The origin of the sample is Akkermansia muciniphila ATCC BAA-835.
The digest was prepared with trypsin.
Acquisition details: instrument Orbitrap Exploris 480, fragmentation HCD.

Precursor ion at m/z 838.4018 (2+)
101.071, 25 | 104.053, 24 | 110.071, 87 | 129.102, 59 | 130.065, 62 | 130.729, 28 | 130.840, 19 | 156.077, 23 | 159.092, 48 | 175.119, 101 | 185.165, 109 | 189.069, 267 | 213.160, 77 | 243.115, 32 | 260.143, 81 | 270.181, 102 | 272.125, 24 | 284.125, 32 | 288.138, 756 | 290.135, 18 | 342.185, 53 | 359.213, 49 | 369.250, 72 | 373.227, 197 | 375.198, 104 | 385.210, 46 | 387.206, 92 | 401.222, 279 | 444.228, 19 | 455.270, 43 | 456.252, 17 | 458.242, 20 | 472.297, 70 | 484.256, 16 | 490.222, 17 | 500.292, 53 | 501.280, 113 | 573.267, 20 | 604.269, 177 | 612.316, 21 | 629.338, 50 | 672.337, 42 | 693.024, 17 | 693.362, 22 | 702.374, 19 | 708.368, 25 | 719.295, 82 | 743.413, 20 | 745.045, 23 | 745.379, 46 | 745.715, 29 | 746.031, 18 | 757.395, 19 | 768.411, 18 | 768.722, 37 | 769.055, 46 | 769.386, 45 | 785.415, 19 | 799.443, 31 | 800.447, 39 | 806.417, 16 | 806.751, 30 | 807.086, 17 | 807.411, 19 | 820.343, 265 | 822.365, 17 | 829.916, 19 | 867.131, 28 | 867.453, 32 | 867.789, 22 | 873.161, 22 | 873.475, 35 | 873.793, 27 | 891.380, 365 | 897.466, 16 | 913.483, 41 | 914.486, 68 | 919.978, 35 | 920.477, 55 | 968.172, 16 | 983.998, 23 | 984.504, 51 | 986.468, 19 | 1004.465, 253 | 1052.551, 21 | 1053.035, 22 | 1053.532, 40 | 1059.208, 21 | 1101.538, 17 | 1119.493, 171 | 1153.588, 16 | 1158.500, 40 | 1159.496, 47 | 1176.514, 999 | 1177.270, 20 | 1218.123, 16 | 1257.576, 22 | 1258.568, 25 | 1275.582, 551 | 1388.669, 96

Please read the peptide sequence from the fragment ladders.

The 2+ precursor at m/z 838.4018 corresponds to a neutral mass of 1674.789 Da.

The y-ion series, read from the C-terminus, with a start of 19.018 (water plus a proton):
y1 175.119: +156.101 = R
y3 375.198: +200.079 = a gap that fits A + E, or C + P (order open)
y4 490.222: +115.024 = D
y5 604.269: +114.047 = N
y6 719.295: +115.026 = D
y7 820.343: +101.048 = T
y8 891.380: +71.037 = A
y9 1004.465: +113.085 = L/I
y10 1119.493: +115.028 = D
y11 1176.514: +57.021 = G
y12 1275.582: +99.068 = V
y13 1388.669: +113.087 = L/I
Mass difference, last y ion to MH+: 287.13 = a gap that fits M + R, or T + W (order open)

The b series goes from the N-terminus, and its starting value is a proton (1.007):
b2 189.069: +188.062 = a gap that fits G + M, or S + T (order open)
b3 288.138: +99.069 = V
b4 401.222: +113.084 = L/I
b5 500.292: +99.070 = V
b7 672.337: +172.045 = a gap that fits D + G (order open)
b8 785.415: +113.078 = L/I

Partial sequence: <gap 188.062>VLVGDLATDND<gap 200.079>R. Mass does not tell L from I, so L stands for either.

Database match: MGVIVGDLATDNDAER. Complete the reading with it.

The gap of 188.062 is MG, calculated 188.062.
The gap of 200.079 is AE, calculated 200.080.
Calculated mass 1674.788 Da; observed 1674.789 Da.

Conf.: 99%
Fragment matches: imm M = 104.053 | y1 = 175.119 | int VI-CO = 185.165 | b2 = 189.069 | int VI = 213.160 | a3 = 260.143 | int GVI = 270.181 | int VGD = 272.125 | b3 = 288.138 | int GVIV = 369.250 | a4 = 373.227 | y3 = 375.198 | int IVGD = 385.210 | b4 = 401.222 | a5 = 472.297 | y4 = 490.222 | b5 = 500.292 | y5 = 604.269 | b7 = 672.337 | y6 = 719.295 | b8 = 785.415 | y7 = 820.343 | y8 = 891.380 | y9 = 1004.465 | y10 = 1119.493 | y11-H2O = 1158.500 | y11-NH3 = 1159.496 | y11 = 1176.514 | y12-H2O = 1257.576 | y12-H2O iso1 = 1258.568 | y12 = 1275.582 | y13 = 1388.669
Likely co-fragmented peptide: HRVTNWTLLRDQTTDAGHQALKAPADWSVNGIQPAGTR [z=5] - y5 = 501.280 | y6 = 629.338 | y8 = 799.443 | y9 = 913.483